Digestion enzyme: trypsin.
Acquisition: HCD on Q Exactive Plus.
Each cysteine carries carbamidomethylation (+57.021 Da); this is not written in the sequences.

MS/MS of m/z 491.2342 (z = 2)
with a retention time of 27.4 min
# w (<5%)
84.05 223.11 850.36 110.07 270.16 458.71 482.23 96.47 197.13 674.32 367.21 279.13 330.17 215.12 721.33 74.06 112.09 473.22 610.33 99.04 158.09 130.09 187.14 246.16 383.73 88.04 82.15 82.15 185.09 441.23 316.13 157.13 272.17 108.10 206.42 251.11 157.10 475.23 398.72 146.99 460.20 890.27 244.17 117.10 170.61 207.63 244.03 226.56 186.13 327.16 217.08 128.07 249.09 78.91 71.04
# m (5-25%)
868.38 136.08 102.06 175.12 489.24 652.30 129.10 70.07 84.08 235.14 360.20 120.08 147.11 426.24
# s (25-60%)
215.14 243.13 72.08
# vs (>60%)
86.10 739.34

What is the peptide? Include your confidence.
LESYENAR
Estimated confidence: 0.99

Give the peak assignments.
Imm-L/I 86.10 | y6 739.34 | a2 215.14 | b2 243.13 | y7 868.38 | Imm-Y 136.08 | Imm-E 102.06 | y1 175.12 | y4 489.24 | y5 652.30 | y3 360.20 | Imm-E-H2O 84.05 | y7-H2O 850.36 | precursor-H2O^2 482.23 | b3 330.17 | Imm-R-NH3 112.09 | y1-NH3 158.09 | y2 246.16 | int(ES) 217.08

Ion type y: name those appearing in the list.
y1, y2, y3, y4, y5, y6 and y7.

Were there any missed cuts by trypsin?
None present.